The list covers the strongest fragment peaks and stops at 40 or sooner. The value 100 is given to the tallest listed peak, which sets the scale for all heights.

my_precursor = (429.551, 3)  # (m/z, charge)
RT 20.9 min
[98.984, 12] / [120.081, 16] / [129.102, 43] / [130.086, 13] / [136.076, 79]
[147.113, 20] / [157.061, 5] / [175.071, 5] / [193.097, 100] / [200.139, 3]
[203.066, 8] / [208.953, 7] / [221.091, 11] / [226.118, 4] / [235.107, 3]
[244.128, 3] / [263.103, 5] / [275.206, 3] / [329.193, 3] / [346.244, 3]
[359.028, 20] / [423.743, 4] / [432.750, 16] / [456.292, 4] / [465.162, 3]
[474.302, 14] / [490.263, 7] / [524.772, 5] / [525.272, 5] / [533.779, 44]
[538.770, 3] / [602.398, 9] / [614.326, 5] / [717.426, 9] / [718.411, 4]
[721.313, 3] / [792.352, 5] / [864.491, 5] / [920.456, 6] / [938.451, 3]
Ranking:
1. GYSDFDKGAAKK, very high, 99%
Mods: none | Cleavages seen: 9 of 11 | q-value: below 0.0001 | Organism: Bacillus atrophaeus
Fragment matches: immonium F (120.081); y1-18 (129.102); y1-17 (130.086); immonium Y (136.076); y1 (147.113); int. SD-28 (175.071); a2 (193.097); int. AK (200.139); int. SD (203.066); b2 (221.091); int. DF-28 (235.107); int. DK (244.128); int. DF (263.103); y2 (275.206); y3 (346.244); y8-18(2+) (423.743); y8(2+) (432.750); int. SDFD (465.162); y5 (474.302); y9(2+) (490.263); y10-18(2+) (524.772); y10-18(2+)+i (525.272); y10(2+) (533.779); y6 (602.398); y7 (717.426); y8 (864.491)

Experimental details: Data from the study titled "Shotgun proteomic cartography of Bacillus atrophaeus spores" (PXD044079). Biological source: Bacillus atrophaeus ATCC 9372. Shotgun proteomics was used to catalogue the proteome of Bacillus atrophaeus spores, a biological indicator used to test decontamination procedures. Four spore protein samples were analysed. The sample: strain: ATCC 9372; material: spores; extract: SDS-PAGE single band, trypsin digest. Cleaved with trypsin. Acquisition was done on Q Exactive HF.